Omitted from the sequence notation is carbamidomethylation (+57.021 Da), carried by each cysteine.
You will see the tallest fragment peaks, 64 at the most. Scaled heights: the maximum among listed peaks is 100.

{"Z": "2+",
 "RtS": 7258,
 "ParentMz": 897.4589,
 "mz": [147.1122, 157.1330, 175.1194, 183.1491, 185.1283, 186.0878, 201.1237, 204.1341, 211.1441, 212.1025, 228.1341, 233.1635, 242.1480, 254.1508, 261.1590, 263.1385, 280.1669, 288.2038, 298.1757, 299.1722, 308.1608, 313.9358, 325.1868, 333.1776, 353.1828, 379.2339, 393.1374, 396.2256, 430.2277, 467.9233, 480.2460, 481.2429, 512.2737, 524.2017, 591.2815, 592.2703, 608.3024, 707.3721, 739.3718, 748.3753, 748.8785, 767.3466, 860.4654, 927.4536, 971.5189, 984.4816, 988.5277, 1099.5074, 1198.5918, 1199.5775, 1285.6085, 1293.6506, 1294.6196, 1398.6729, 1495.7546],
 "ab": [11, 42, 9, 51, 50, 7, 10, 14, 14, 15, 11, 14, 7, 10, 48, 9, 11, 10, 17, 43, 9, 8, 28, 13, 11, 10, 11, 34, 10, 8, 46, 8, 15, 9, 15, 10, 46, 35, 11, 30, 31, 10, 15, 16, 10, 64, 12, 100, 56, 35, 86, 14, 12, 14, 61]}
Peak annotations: 147.1122 y1 +K, 204.1341 y2 +G, 333.1776 y3 +E, 480.2460 y4 +F, 608.3024 y5 +Q, 707.3721 y6 +V, 927.4536 y8 +GY, 984.4816 y9 +G, 1099.5074 y10 +D, 1198.5918 y11 +V, 1285.6085 y12 +S, 1398.6729 y13 +L, 1495.7546 y14 +P, 748.3753 y14 2+, 185.1283 b2 +AL, 299.1722 b3 +N, 396.2256 b4 +P, 591.2815 y5-NH3, 739.3718 y14-H2O 2+, 157.1330 a2, 183.1491 internal-PL-CO, 201.1237 internal-LS, 211.1441 internal-PL, 212.1025 internal-NP, 228.1341 internal-LN, 263.1385 internal-YV, 280.1669 internal-PLS-H2O, 298.1757 internal-PLS, 325.1868 internal-LNP, 512.2737 internal-PLSVD, 748.8785 y14 2+ 13C
First choice: ALNPLSVDGGYVQFEGK (99%)
Modifications: none
Chemical formula: C81H124N20O26
Backbone bonds with an ion: 14 of 16
Observed mass: 1792.903 Da
Residues whose order the peaks leave open: A1-L2, G10-Y11

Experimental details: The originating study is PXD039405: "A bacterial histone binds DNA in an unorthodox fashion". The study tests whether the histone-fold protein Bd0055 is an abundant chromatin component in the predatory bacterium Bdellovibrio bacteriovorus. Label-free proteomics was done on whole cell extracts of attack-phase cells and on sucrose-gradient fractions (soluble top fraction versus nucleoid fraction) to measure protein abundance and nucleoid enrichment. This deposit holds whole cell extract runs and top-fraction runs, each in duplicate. Whole cell extracts or sucrose-gradient fractions digested with LysC/trypsin (iST PreOmics kit); nano-LC C18 with DMSO/formic acid gradients; data-dependent positive mode on Q Exactive (HCD) or LTQ Orbitrap Velos (CID); MaxQuant label-free quantification. Conditions of this sample: organism: Bdellovibrio bacteriovorus; material: cells; extract: whole cell extract; method: Q Exactive, HCD, 120 min gradient. The peptides result from digestion with trypsin. MS/MS fragmentation: HCD.